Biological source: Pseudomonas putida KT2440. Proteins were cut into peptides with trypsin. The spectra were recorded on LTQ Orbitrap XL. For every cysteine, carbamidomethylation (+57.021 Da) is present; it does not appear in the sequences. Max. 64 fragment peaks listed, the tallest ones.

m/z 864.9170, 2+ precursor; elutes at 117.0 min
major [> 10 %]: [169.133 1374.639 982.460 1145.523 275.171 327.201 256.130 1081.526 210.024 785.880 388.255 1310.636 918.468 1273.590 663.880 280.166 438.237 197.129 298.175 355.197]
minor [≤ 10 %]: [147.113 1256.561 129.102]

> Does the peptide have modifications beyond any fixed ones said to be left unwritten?
Yes. The peptide carries the following: oxidation on M10.

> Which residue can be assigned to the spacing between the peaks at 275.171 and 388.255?
The peaks are 113.084 apart, matching leucine or isoleucine (L/I) with residue mass 113.084.

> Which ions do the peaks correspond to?
y1+ +K (147.113) | y3+ +GA (275.171) | y4+ +I (388.255) | y9+ (982.460) | y10+ +Y (1145.523) | y11+ +Q (1273.590) | y12+ +T (1374.639) | y14++ +PV (785.880) | b3+ +TGP (256.130) | b4+ +V (355.197) | y1-H2O+ (129.102) | y9-CH4SO+ (918.468) | y10-CH4SO+ (1081.526) | y11-NH3+ (1256.561) | y12-CH4SO+ (1310.636) | b5-H2O+ (438.237) | a4+ (327.201) | int PV-CO (169.133) | int PV (197.129) | int PVT-H2O (280.166) | int PVT (298.175)

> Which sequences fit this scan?
TGPVTQYGDM(ox)QFIGAK [99%]

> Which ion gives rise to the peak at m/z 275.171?
m/z: 275.171 | Ion: y3+ | Description: the last 3 residues (GAK), charge 1+

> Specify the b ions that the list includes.
b3 and b4.

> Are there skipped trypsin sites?
Missed sites: 0.

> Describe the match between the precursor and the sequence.
From the calculated m/z, 864.9167, an error of +0.3 ppm follows.